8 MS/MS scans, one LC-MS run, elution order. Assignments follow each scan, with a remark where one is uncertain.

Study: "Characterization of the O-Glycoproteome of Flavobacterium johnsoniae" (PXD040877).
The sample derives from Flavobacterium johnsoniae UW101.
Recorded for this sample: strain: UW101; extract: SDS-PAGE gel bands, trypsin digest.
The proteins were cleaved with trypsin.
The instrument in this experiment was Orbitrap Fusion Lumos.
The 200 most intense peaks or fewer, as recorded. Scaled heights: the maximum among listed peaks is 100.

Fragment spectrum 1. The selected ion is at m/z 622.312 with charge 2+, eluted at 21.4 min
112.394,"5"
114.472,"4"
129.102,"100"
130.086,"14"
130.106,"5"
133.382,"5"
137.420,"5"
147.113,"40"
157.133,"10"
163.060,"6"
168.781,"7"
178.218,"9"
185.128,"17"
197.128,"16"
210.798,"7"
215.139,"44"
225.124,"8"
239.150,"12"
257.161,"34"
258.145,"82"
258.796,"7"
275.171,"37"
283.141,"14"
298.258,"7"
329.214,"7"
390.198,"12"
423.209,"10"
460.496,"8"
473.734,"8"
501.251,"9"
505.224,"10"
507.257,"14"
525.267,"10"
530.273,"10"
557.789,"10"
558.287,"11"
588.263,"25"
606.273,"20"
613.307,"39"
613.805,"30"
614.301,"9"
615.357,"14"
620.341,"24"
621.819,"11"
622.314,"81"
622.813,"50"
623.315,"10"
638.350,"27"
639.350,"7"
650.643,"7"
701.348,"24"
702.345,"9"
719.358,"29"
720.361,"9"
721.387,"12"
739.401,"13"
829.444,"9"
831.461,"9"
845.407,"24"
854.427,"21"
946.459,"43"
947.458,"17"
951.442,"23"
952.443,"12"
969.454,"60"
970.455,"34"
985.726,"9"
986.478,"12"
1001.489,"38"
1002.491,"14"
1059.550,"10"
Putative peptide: ELGD[Dehydrated]KLTDDQK [85%]
Marked peaks:
- 147.113: y1
- 275.171: y2
- 390.198: y3
- 505.224: y4
- 606.273: y5
- 719.358: y6
- 1001.489: y9
- 501.251: y9 2+
- 557.789: y10 2+
- 525.267: b5
- 638.350: b6
- 739.401: b7
- 854.427: b8
- 969.454: b9
- 129.102: y1-H2O
- 130.086: y1-NH3
- 257.161: y2-H2O
- 258.145: y2-NH3
- 588.263: y5-H2O
- 701.348: y6-H2O
- 829.444: y7-H2O
- 225.124: b2-H2O
- 507.257: b5-H2O
- 620.341: b6-H2O
- 721.387: b7-H2O
- 951.442: b9-H2O
- 215.139: a2
- 613.307: precursor-H2O 2+
- 622.314: precursor 2+
- 283.141: int. GD[Dehydrated]K
- 130.106: y1-H2O 13C
- 558.287: y10 2+ 13C
- 613.805: precursor-H2O 2+ 13C
- 614.301: precursor-H2O 2+ 13C2
- 622.813: precursor 2+ 13C
- 623.315: precursor 2+ 13C2
- 639.350: b6 13C
- 702.345: y6-H2O 13C
- 720.361: y6 13C
- 952.443: b9-H2O 13C
- 970.455: b9 13C
- 1002.491: y9 13C

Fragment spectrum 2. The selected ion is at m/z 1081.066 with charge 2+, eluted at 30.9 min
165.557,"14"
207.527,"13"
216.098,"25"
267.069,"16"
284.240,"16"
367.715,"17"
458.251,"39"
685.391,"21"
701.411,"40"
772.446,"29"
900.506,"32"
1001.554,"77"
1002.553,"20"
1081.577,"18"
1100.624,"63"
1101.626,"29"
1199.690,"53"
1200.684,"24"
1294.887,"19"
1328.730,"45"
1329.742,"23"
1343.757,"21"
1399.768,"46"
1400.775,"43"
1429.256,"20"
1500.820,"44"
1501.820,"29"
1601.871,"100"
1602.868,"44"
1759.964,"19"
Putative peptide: NTTSGVTTAEVVTGAAPKW[Oxidation]VR [65%]; or NTTSGVTTAEVVTGAAP[Oxidation]KWVR [5%]
Marked peaks, taking the likeliest candidate:
- 701.411: y5
- 772.446: y6
- 900.506: y8
- 1001.554: y9
- 1100.624: y10
- 1199.690: y11
- 1328.730: y12
- 1399.768: y13
- 1500.820: y14
- 1601.871: y15
- 216.098: b2
- 458.251: y3-H2O
- 1002.553: y9 13C
- 1101.626: y10 13C
- 1200.684: y11 13C
- 1329.742: y12 13C
- 1400.775: y13 13C
- 1501.820: y14 13C
- 1602.868: y15 13C

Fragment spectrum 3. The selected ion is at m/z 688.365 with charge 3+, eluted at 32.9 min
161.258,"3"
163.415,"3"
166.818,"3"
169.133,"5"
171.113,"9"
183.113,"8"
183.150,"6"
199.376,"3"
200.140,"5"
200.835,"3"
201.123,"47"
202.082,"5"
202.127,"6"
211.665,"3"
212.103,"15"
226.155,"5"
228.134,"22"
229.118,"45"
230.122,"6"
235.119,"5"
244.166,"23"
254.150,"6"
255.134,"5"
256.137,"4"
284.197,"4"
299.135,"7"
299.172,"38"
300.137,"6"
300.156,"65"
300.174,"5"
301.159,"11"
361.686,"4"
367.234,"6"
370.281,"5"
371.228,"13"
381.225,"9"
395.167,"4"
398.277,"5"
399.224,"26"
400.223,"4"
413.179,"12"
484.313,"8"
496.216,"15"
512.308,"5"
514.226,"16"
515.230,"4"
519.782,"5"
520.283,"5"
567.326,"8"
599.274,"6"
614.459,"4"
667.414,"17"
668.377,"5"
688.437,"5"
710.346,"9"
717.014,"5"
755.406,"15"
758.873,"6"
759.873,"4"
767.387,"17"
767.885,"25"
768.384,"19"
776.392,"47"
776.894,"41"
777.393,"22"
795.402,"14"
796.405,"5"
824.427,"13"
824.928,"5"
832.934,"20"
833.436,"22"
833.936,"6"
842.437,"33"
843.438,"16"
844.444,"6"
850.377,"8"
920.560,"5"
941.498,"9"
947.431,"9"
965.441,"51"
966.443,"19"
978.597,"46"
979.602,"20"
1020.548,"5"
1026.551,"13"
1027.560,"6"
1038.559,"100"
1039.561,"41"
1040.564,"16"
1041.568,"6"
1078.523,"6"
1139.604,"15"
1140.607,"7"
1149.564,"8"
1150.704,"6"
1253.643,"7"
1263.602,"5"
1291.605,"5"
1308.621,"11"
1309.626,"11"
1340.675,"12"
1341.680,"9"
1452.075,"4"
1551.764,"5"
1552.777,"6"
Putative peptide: N[Deamidated]LAVLPNSNTPVSSTSVHPK [95%]
Marked peaks:
- 244.166: y2
- 381.225: y3
- 567.326: y5
- 668.377: y6
- 755.406: y7
- 842.437: y8
- 941.498: y9
- 1038.559: y10
- 519.782: y10 2+
- 1139.604: y11
- 1253.643: y12
- 1340.675: y13
- 1551.764: y15
- 776.392: y15 2+
- 832.934: y16 2+
- 229.118: b2
- 300.156: b3
- 399.224: b4
- 512.308: b5
- 226.155: y2-H2O
- 824.427: y8-H2O
- 1020.548: y10-H2O
- 767.387: y15-H2O 2+
- 767.885: y15-NH3 2+
- 201.123: a2
- 371.228: a4
- 484.313: a5
- 171.113: int. AV
- 202.082: int. NS
- 212.103: int. PN
- 235.119: int. HP
- 284.197: int. LAV
- 299.135: int. PNS
- 413.179: int. PNSN
- 514.226: int. PNSNT
- 202.127: a2 13C
- 230.122: b2 13C
- 301.159: b3 13C
- 400.223: b4 13C
- 515.230: int. PNSNT 13C
- 520.283: y10 2+ 13C
- 768.384: y15-NH3 2+ 13C
- 776.894: y15 2+ 13C
- 777.393: y15 2+ 13C2
- 833.436: y16 2+ 13C
- 833.936: y16 2+ 13C2
- 843.438: y8 13C
- 844.444: y8 13C2
- 1039.561: y10 13C
- 1040.564: y10 13C2
- 1041.568: y10 13C3
- 1140.607: y11 13C
- 1341.680: y13 13C
- 1552.777: y15 13C

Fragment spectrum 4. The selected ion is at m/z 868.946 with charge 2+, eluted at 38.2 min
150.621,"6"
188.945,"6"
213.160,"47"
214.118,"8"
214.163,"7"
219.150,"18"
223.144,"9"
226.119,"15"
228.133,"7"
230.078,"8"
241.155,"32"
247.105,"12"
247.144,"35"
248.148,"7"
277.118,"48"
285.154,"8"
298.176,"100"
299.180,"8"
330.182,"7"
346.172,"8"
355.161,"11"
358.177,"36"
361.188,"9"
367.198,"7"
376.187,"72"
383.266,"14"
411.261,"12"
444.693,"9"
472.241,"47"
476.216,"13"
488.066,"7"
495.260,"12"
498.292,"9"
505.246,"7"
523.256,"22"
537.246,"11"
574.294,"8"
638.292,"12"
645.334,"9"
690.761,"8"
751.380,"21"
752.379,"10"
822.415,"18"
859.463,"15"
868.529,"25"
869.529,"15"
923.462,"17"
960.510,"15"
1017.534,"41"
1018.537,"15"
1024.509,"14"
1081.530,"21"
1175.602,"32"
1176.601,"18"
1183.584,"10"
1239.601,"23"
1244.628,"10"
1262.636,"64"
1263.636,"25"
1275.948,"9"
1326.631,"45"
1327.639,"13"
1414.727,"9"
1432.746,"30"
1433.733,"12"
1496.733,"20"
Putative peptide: [Acetyl]-VVGLSGTGTTALTTNM[Oxidation]R [85%]
Marked peaks:
- 537.246: y4
- 638.292: y5
- 751.380: y6
- 822.415: y7
- 923.462: y8
- 1024.509: y9
- 1081.530: y10
- 1239.601: y12
- 1326.631: y13
- 1496.733: y15
- 241.155: b2
- 298.176: b3
- 411.261: b4
- 498.292: b5
- 574.294: y5-CH4SO
- 859.463: y8-CH4SO
- 960.510: y9-CH4SO
- 1017.534: y10-CH4SO
- 1175.602: y12-CH4SO
- 1262.636: y13-CH4SO
- 1432.746: y15-CH4SO
- 223.144: b2-H2O
- 213.160: a2
- 383.266: a4
- 214.163: a2 13C
- 299.180: b3 13C
- 752.379: y6 13C
- 1018.537: y10-CH4SO 13C
- 1176.601: y12-CH4SO 13C
- 1263.636: y13-CH4SO 13C
- 1327.639: y13 13C

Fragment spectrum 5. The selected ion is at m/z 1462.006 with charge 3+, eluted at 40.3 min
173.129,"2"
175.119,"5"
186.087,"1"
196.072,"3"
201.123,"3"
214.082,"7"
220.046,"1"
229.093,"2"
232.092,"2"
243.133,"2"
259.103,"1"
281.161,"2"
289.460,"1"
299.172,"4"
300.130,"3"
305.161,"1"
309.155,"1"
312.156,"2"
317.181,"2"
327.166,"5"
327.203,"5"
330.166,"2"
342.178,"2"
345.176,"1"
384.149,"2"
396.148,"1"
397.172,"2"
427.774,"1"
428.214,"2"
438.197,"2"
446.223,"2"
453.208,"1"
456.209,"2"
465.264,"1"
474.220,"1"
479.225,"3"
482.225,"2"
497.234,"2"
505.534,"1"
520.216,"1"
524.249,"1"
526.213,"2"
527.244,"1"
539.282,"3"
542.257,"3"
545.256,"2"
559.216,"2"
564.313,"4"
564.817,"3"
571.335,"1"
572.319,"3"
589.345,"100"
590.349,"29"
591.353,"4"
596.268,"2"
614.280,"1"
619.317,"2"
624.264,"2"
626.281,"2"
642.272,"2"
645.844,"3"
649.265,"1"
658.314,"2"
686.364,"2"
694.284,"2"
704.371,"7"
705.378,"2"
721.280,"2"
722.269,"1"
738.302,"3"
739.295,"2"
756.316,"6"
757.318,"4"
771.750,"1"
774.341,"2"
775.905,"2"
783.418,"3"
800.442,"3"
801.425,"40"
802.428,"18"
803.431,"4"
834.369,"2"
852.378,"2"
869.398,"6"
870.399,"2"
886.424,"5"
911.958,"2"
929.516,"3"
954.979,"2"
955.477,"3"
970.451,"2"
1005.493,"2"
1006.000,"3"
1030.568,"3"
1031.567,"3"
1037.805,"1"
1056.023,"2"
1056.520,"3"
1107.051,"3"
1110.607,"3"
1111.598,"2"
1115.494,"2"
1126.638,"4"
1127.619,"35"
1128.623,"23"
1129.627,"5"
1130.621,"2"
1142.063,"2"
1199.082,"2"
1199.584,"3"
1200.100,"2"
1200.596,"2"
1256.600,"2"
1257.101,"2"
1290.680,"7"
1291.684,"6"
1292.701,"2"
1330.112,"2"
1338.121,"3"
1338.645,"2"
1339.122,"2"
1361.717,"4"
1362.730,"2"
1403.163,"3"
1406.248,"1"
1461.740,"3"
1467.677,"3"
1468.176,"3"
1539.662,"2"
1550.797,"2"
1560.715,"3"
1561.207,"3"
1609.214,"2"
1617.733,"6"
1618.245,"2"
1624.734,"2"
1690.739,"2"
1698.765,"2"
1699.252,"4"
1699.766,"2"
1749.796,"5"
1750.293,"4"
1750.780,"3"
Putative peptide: GSSLEANNITYNWEEYDNATTTSGTNSTAYPTKPN[Deamidated]GPLFR via the M+1 peak [90%]
Marked peaks:
- 175.119: y1
- 589.345: y5
- 704.371: y6
- 801.425: y7
- 929.516: y8
- 465.264: y8 2+
- 1030.568: y9
- 1127.619: y10
- 564.313: y10 2+
- 1290.680: y11
- 645.844: y11 2+
- 1361.717: y12
- 954.979: y18 2+
- 1005.493: y19 2+
- 1056.023: y20 2+
- 1142.063: y22 2+
- 1199.082: y23 2+
- 1256.600: y24 2+
- 1338.121: y25 2+
- 1698.765: y30 2+
- 232.092: b3
- 345.176: b4
- 474.220: b5
- 545.256: b6
- 886.424: b9
- 305.161: y2-NH3
- 572.319: y5-NH3
- 214.082: b3-H2O
- 327.166: b4-H2O
- 456.209: b5-H2O
- 527.244: b6-H2O
- 642.272: b7-NH3
- 756.316: b8-NH3
- 869.398: b9-NH3
- 970.451: b10-NH3
- 1690.739: b15-H2O
- 317.181: a4
- 446.223: a5
- 173.129: int. SL-CO
- 186.087: int. AN
- 201.123: int. SL
- 229.093: int. NN
- 243.133: int. LE
- 300.130: int. ANN
- 312.156: int. SLE-H2O
- 327.203: int. PTK
- 330.166: int. SLE
- 342.178: int. NNI
- 428.214: int. LEAN
- 539.282: int. PTKPN[Deamidated]
- 559.216: int. NWEE
- 564.817: y10 2+ 13C
- 590.349: y5 13C
- 591.353: y5 13C2
- 705.378: y6 13C
- 757.318: b8-NH3 13C
- 802.428: y7 13C
- 803.431: y7 13C2
- 870.399: b9-NH3 13C
- 955.477: y18 2+ 13C
- 1006.000: y19 2+ 13C
- 1031.567: y9 13C
- 1056.520: y20 2+ 13C
- 1128.623: y10 13C
- 1129.627: y10 13C2
- 1130.621: y10 13C3
- 1199.584: y23 2+ 13C
- 1257.101: y24 2+ 13C
- 1291.684: y11 13C
- 1362.730: y12 13C

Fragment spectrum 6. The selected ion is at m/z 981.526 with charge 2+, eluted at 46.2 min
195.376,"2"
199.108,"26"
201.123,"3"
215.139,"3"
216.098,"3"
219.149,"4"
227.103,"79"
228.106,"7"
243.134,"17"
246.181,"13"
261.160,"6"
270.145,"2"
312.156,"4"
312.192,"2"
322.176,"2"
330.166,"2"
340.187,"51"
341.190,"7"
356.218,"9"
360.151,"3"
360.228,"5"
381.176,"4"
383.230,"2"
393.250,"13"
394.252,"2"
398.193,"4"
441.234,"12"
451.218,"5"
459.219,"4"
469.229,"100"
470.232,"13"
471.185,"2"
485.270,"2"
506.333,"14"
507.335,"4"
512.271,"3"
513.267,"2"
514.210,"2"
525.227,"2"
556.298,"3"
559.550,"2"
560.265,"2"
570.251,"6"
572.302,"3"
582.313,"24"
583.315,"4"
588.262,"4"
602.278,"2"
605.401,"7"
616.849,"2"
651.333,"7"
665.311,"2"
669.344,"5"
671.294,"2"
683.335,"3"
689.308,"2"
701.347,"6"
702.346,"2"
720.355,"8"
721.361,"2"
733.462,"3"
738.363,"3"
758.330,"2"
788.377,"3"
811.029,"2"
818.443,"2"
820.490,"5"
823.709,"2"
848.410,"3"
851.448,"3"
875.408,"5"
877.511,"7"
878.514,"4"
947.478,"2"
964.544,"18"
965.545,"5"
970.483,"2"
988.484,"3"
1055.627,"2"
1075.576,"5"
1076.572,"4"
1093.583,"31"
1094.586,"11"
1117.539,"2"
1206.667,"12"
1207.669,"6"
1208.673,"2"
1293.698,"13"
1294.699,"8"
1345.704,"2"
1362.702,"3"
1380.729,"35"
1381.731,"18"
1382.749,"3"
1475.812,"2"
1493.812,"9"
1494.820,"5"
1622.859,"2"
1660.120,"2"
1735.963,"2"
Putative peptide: [Delta:H(2)C(2)]-AELEISSIESGSQVLFVK [90%]
Marked peaks:
- 246.181: y2
- 393.250: y3
- 506.333: y4
- 605.401: y5
- 733.462: y6
- 820.490: y7
- 877.511: y8
- 964.544: y9
- 1093.583: y10
- 1206.667: y11
- 1293.698: y12
- 1380.729: y13
- 1493.812: y14
- 1622.859: y15
- 1735.963: y16
- 227.103: b2
- 340.187: b3
- 469.229: b4
- 582.313: b5
- 669.344: b6
- 1075.576: y10-H2O
- 1475.812: y14-H2O
- 322.176: b3-H2O
- 451.218: b4-H2O
- 651.333: b6-H2O
- 738.363: b7-H2O
- 851.448: b8-H2O
- 199.108: a2
- 312.192: a3
- 441.234: a4
- 201.123: int. IS
- 215.139: int. EL-CO
- 216.098: int. SQ
- 243.134: int. EL
- 261.160: int. LF
- 312.156: int. EIS-H2O
- 330.166: int. EIS
- 356.218: int. LEI
- 360.151: int. SGSQ
- 360.228: int. VLF
- 228.106: b2 13C
- 341.190: b3 13C
- 394.252: y3 13C
- 470.232: b4 13C
- 507.335: y4 13C
- 583.315: b5 13C
- 878.514: y8 13C
- 965.545: y9 13C
- 1076.572: y10-H2O 13C
- 1094.586: y10 13C
- 1207.669: y11 13C
- 1208.673: y11 13C2
- 1294.699: y12 13C
- 1381.731: y13 13C
- 1494.820: y14 13C

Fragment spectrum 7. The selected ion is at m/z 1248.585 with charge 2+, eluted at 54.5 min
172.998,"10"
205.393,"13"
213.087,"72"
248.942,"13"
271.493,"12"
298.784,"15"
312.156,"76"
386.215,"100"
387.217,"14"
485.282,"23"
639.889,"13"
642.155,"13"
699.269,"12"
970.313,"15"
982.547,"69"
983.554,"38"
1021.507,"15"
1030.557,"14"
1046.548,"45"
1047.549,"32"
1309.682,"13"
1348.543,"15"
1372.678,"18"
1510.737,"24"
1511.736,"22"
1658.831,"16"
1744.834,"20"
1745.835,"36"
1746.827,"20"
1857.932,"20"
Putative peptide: FDPDVLSFSDYYPFGM[Oxidation]LVPNR via the M+1 peak [55%]
Marked peaks:
- 386.215: y3
- 485.282: y4
- 1046.548: y9
- 1372.678: y11
- 982.547: y9-CH4SO
- 1510.737: y13-CH4SO
- 1744.834: y15-CH4SO
- 312.156: int. PDV
- 387.217: y3 13C
- 983.554: y9-CH4SO 13C
- 1047.549: y9 13C
- 1511.736: y13-CH4SO 13C
- 1745.835: y15-CH4SO 13C
- 1746.827: y15-CH4SO 13C2

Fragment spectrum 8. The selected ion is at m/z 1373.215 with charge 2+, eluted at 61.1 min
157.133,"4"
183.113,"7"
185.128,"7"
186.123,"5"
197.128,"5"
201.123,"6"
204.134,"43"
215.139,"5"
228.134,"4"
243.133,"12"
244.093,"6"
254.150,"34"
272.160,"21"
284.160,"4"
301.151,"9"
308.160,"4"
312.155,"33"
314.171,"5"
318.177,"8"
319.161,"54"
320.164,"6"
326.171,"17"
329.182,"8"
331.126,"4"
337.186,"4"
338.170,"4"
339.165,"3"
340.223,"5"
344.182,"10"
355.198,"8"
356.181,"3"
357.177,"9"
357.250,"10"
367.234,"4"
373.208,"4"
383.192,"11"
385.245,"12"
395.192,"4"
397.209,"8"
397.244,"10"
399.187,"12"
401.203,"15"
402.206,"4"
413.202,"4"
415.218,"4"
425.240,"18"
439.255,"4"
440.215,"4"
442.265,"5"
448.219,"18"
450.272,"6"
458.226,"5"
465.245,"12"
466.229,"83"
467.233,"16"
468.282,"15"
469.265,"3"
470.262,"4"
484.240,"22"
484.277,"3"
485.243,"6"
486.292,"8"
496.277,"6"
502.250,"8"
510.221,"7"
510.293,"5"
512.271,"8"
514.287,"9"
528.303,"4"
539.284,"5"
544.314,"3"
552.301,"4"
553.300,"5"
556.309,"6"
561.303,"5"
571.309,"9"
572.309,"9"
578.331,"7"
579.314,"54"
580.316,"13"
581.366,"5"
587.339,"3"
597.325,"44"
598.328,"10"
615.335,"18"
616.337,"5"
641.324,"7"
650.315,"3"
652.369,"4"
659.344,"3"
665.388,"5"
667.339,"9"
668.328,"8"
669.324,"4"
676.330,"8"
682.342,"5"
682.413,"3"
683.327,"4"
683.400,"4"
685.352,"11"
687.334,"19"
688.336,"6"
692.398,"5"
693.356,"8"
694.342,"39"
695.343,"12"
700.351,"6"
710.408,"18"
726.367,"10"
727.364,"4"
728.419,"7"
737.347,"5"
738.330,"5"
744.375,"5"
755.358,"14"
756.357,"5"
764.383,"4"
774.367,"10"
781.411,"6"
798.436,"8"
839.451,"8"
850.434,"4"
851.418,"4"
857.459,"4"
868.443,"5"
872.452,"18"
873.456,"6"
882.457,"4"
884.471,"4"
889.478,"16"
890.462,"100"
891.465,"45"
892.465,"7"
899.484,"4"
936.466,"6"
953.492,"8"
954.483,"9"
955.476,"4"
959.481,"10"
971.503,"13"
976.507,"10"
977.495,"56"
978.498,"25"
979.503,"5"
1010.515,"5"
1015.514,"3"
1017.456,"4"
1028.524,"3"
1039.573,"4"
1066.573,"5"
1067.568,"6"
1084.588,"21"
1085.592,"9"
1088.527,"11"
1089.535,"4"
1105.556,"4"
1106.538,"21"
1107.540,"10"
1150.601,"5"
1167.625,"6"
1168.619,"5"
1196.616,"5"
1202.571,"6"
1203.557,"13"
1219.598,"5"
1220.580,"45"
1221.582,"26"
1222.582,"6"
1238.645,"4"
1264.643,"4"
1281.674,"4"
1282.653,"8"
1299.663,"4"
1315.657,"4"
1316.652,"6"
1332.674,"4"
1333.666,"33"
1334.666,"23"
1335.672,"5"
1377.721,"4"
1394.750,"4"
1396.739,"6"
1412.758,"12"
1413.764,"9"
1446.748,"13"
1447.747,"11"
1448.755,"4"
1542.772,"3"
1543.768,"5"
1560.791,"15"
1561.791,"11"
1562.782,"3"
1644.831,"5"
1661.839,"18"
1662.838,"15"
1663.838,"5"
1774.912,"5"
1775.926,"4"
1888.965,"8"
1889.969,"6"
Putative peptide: LSALETIENLTNLLNESPVDIFN[Deamidated]GK [98%]
Marked peaks:
- 204.134: y2
- 319.161: y3
- 466.229: y4
- 579.314: y5
- 694.342: y6
- 890.462: y8
- 977.495: y9
- 1106.538: y10
- 1220.580: y11
- 1333.666: y12
- 667.339: y12 2+
- 1446.748: y13
- 1560.791: y14
- 1661.839: y15
- 1774.912: y16
- 1888.965: y17
- 201.123: b2
- 272.160: b3
- 385.245: b4
- 514.287: b5
- 615.335: b6
- 728.419: b7
- 857.459: b8
- 971.503: b9
- 1084.588: b10
- 1412.758: b13
- 186.123: y2-H2O
- 301.151: y3-H2O
- 448.219: y4-H2O
- 676.330: y6-H2O
- 872.452: y8-H2O
- 959.481: y9-H2O
- 1088.527: y10-H2O
- 1202.571: y11-H2O
- 1203.557: y11-NH3
- 1315.657: y12-H2O
- 1542.772: y14-H2O
- 1543.768: y14-NH3
- 936.466: y17-NH3 2+
- 1264.643: y23-NH3 2+
- 183.113: b2-H2O
- 254.150: b3-H2O
- 367.234: b4-H2O
- 496.277: b5-H2O
- 597.325: b6-H2O
- 710.408: b7-H2O
- 839.451: b8-H2O
- 953.492: b9-H2O
- 954.483: b9-NH3
- 1066.573: b10-H2O
- 1067.568: b10-NH3
- 1167.625: b11-H2O
- 1281.674: b12-H2O
- 1282.653: b12-NH3
- 1394.750: b13-H2O
- 357.250: a4
- 486.292: a5
- 587.339: a6
- 157.133: int. AL-CO
- 185.128: int. AL
- 197.128: int. PV
- 215.139: int. TI
- 228.134: int. NL
- 243.133: int. LE
- 244.093: int. EN
- 284.160: int. SPV
- 312.155: int. PVD
- 314.171: int. ALE
- 326.171: int. LET-H2O
- 329.182: int. NLT
- 331.126: int. NES
- 339.165: int. IEN-H2O
- 344.182: int. LET
- 357.177: int. IEN
- 399.187: int. SPVD
- 401.203: int. SALE
- 413.202: int. ESPV
- 415.218: int. ALET
- 425.240: int. PVDI
- 442.265: int. LTNL
- 458.226: int. TIEN
- 470.262: int. IENL
- 572.309: int. PVDIF
- 687.334: int. PVDIFN[Deamidated]
- 320.164: y3 13C
- 402.206: int. SALE 13C
- 467.233: y4 13C
- 580.316: y5 13C
- 598.328: b6-H2O 13C
- 616.337: b6 13C
- 688.336: int. PVDIFN[Deamidated] 13C
- 695.343: y6 13C
- 873.456: y8-H2O 13C
- 891.465: y8 13C
- 892.465: y8 13C2
- 978.498: y9 13C
- 979.503: y9 13C2
- 1085.592: b10 13C
- 1089.535: y10-H2O 13C
- 1107.540: y10 13C
- 1168.619: b11-H2O 13C
- 1221.582: y11 13C
- 1222.582: y11 13C2
- 1316.652: y12-H2O 13C
- 1334.666: y12 13C
- 1335.672: y12 13C2
- 1413.764: b13 13C
- 1447.747: y13 13C
- 1448.755: y13 13C2
- 1561.791: y14 13C
- 1562.782: y14 13C2
- 1662.838: y15 13C
- 1663.838: y15 13C2
- 1775.926: y16 13C
- 1889.969: y17 13C